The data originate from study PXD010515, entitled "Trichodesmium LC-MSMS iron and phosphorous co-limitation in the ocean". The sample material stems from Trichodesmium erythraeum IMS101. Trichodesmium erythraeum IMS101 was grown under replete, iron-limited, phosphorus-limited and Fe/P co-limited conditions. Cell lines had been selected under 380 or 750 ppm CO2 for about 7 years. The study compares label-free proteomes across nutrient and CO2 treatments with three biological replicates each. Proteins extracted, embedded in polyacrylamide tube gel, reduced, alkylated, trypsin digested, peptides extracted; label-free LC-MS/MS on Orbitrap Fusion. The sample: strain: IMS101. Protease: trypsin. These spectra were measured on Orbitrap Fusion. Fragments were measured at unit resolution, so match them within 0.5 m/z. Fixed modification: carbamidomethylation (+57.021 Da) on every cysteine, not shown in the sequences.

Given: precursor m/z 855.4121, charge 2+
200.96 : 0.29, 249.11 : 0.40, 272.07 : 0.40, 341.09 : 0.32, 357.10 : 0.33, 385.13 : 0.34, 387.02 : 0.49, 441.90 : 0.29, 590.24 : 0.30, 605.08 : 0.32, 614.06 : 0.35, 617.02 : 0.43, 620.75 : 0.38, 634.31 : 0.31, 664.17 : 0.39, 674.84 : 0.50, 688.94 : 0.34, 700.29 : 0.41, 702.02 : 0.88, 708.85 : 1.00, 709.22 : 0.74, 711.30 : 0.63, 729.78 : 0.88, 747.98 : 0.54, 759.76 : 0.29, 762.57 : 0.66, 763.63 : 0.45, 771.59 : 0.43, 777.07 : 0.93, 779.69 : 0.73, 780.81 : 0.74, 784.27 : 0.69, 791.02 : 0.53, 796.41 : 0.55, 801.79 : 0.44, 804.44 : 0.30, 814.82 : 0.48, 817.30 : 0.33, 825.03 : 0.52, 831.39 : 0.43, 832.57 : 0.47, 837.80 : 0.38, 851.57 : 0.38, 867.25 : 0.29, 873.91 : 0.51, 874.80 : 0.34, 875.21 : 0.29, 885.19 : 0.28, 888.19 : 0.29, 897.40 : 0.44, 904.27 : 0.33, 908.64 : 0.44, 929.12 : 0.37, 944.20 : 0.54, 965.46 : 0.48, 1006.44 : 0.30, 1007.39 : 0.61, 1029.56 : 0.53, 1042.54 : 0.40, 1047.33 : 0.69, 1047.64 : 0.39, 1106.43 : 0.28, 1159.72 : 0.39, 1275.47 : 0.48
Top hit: VDGVDISENM(+15.99)IQFAR
Confidence: 90%
Mods: oxidation on M10; Elemental formula: C72H116N20O26S; Monoisotopic mass: 1708.8090 Da; Precursor error: +0.4 ppm; Bonds covered: 2 of 14; Species: Trichodesmium erythraeum; Precursor neutral mass: 1708.810 Da
Assigned peaks:
200.96 : 0.29 = unassigned, 249.11 : 0.40 = unassigned, 272.07 : 0.40 = b3, 341.09 : 0.32 = unassigned, 357.10 : 0.33 = unassigned, 385.13 : 0.34 = unassigned, 387.02 : 0.49 = unassigned, 441.90 : 0.29 = unassigned, 590.24 : 0.30 = unassigned, 605.08 : 0.32 = unassigned, 614.06 : 0.35 = unassigned, 617.02 : 0.43 = unassigned, 620.75 : 0.38 = unassigned, 634.31 : 0.31 = y5, 664.17 : 0.39 = unassigned, 674.84 : 0.50 = unassigned, 688.94 : 0.34 = unassigned, 700.29 : 0.41 = unassigned, 702.02 : 0.88 = unassigned, 708.85 : 1.00 = unassigned, 709.22 : 0.74 = unassigned, 711.30 : 0.63 = unassigned, 729.78 : 0.88 = unassigned, 747.98 : 0.54 = unassigned, 759.76 : 0.29 = unassigned, 762.57 : 0.66 = unassigned, 763.63 : 0.45 = unassigned, 771.59 : 0.43 = unassigned, 777.07 : 0.93 = unassigned, 779.69 : 0.73 = unassigned, 780.81 : 0.74 = unassigned, 784.27 : 0.69 = unassigned, 791.02 : 0.53 = unassigned, 796.41 : 0.55 = unassigned, 801.79 : 0.44 = unassigned, 804.44 : 0.30 = unassigned, 814.82 : 0.48 = unassigned, 817.30 : 0.33 = unassigned, 825.03 : 0.52 = unassigned, 831.39 : 0.43 = unassigned, 832.57 : 0.47 = unassigned, 837.80 : 0.38 = unassigned, 851.57 : 0.38 = unassigned, 867.25 : 0.29 = unassigned, 873.91 : 0.51 = unassigned, 874.80 : 0.34 = unassigned, 875.21 : 0.29 = unassigned, 885.19 : 0.28 = unassigned, 888.19 : 0.29 = unassigned, 897.40 : 0.44 = unassigned, 904.27 : 0.33 = unassigned, 908.64 : 0.44 = unassigned, 929.12 : 0.37 = unassigned, 944.20 : 0.54 = unassigned, 965.46 : 0.48 = unassigned, 1006.44 : 0.30 = unassigned, 1007.39 : 0.61 = unassigned, 1029.56 : 0.53 = unassigned, 1042.54 : 0.40 = unassigned, 1047.33 : 0.69 = unassigned, 1047.64 : 0.39 = unassigned, 1106.43 : 0.28 = unassigned, 1159.72 : 0.39 = unassigned, 1275.47 : 0.48 = unassigned